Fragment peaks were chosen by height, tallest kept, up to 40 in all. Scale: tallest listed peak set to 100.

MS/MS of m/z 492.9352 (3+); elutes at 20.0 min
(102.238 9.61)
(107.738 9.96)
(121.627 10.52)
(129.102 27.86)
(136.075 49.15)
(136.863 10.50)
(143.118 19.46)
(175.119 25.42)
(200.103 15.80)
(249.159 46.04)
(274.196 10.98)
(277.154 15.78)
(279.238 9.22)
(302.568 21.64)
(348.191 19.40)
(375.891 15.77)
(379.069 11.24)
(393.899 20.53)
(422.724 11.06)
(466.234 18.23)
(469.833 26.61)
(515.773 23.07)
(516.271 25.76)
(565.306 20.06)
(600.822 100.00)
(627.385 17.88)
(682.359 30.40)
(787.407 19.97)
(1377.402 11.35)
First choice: LYAVVSSRPGQSGR (0.99)
Modifications: none | Formula: C63H105N21O20 | Calculated mass: 1475.7845 Da | Intensity explained: 59% | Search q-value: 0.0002 | Protein: 40S ribosomal protein S8 (ASPBRDRAFT_193785, A0A1L9UTP4) | Protein's organism: Aspergillus brasiliensis | Order not fixed by the main ion series: S7-G13
Marked peaks: Imm-Y 136.075 | y1 175.119 | a2 249.159 | b2 277.154 | b3 348.191 | y8^2 422.724 | y9^2 466.234 | y10^2 515.773 | y10^2 iso1 516.271 | y11^2 565.306 | y12^2 600.822 | y13^2 682.359

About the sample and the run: Sample from Aspergillus brasiliensis CBS 101740. Recorded for this sample: strain: CBS 101740; material: conidia; treatment: untreated control; dose: 0 J/cm2. Digest: trypsin. The instrument used was Q Exactive HF.